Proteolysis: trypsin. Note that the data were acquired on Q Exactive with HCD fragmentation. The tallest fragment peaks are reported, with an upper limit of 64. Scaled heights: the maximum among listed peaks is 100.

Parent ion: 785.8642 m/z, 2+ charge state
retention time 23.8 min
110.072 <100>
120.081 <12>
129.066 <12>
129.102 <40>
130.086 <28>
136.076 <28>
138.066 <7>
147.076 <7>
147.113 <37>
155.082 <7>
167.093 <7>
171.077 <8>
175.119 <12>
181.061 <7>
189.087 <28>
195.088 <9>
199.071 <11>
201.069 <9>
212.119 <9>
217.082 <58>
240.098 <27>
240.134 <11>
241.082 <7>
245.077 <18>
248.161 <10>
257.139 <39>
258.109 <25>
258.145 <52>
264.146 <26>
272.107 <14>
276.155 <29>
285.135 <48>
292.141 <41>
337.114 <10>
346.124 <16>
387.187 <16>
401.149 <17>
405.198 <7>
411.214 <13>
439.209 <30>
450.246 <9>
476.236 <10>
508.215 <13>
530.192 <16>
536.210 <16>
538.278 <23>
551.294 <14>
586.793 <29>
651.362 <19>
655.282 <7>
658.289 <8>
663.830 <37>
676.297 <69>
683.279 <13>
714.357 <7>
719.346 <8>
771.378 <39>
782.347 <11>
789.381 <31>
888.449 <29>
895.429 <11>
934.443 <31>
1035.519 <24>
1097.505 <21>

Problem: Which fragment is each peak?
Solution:
immonium H: 110.072
immonium F: 120.081
y1-H2O: 129.102
y1-NH3: 130.086
y1: 147.113
internal PG: 155.082
internal GH-CO: 167.093
internal GH: 195.088
internal PC: 201.069
a2: 217.082
b2: 245.077
internal HF-CO: 257.139
y2-H2O: 258.145
internal PCA: 272.107
y2: 276.155
internal HF: 285.135
internal PGH: 292.141
y3-H2O: 387.187
internal PCAE: 401.149
y3: 405.198
b8-H2O^2+: 439.209
y4: 476.236
a5: 508.215
internal PCAEE: 530.192
b5: 536.210
internal PGHFV: 538.278
y10^2+: 586.793
internal PGHFVL: 651.362
a6: 655.282
y6-H2O: 658.289
y12^2+: 663.830
y6: 676.297
b6: 683.279
y13-H2O^2+: 719.346
y7-H2O: 771.378
b7: 782.347
y7: 789.381
y8: 888.449
b8: 895.429
y9: 1035.519

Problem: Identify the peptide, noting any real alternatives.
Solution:
  DEPGHFVLPCAEEK [confident]